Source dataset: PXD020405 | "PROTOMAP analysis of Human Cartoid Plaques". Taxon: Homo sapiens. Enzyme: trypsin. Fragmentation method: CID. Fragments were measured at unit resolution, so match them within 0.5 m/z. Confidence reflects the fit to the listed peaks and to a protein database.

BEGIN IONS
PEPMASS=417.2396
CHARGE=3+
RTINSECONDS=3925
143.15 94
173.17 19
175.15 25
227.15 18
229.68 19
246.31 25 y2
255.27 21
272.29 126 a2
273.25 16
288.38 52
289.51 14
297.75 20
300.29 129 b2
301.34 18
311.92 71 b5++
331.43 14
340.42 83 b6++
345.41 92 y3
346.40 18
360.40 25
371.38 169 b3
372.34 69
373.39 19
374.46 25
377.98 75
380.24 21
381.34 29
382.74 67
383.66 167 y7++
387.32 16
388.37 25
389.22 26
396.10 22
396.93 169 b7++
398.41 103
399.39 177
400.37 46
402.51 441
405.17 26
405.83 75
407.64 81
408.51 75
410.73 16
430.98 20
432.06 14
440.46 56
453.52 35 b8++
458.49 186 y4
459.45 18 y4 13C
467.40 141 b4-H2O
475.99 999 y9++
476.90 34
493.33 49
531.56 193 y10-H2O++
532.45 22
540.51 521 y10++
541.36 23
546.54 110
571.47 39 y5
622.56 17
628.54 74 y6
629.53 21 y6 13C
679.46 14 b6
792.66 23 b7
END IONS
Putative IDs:
* (cam)-LEANHGLLVAR (prob. 0.80)
* LE(cam)ANHGLLVAR (prob. 0.05)
Source protein: Caveolae-associated protein 3 (CAVIN3, Q969G5) | Protein positions: 109-119 | Precursor neutral mass: 1248.697 Da